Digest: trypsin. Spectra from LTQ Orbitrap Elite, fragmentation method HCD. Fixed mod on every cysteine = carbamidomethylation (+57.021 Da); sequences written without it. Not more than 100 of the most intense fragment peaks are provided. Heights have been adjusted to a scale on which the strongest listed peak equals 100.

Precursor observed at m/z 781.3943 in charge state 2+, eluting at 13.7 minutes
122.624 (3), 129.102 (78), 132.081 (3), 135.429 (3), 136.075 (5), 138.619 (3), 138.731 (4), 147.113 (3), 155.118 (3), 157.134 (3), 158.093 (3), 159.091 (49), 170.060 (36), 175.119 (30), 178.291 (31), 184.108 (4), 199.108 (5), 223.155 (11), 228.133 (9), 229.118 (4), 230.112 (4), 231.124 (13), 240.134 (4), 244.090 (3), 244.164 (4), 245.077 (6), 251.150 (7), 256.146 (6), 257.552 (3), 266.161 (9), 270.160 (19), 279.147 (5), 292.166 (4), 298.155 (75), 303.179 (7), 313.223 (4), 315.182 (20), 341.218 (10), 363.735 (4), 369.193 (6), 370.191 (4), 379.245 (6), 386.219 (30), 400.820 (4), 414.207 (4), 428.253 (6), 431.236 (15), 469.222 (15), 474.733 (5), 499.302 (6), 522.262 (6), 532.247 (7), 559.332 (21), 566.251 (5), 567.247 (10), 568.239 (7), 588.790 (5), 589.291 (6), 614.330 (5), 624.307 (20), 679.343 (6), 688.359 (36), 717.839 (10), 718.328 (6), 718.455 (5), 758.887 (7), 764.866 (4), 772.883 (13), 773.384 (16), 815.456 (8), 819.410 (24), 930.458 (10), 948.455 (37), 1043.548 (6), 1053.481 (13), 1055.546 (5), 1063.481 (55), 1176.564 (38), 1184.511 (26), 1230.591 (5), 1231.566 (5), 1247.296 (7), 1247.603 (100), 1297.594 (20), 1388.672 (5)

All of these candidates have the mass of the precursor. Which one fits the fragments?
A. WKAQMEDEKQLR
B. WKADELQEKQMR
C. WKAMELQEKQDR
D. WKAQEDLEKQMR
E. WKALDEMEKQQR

Selected: E, WKALDEMEKQQR.

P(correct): 99%
Ions assigned: 1247.603: y_10, 298.155: b_2-NH3, 1063.481: y_8, 159.091: imm(W), 1176.564: y_9, 948.455: y_7, 688.359: y_11^2, 175.119: y_1, 386.219: b_3, 819.410: y_6, 559.332: y_4, 315.182: b_2, 624.307: y_10^2, 773.384: p-NH3^2 isotope, 431.236: y_3, 772.883: p-NH3^2, 930.458: y_7-H2O, 532.247: y_8^2, 303.179: y_2, 499.302: b_4, 245.077: int(DE), 428.253: int(KALD), 679.343: y_11-H2O^2, 369.193: b_3-NH3, 589.291: y_9^2 isotope, 588.790: y_9^2, 474.733: y_7^2, 1230.591: y_10-NH3, 614.330: b_5, 313.223: int(KAL), 414.207: y_3-NH3, 229.118: int(LD), 158.093: y_1-NH3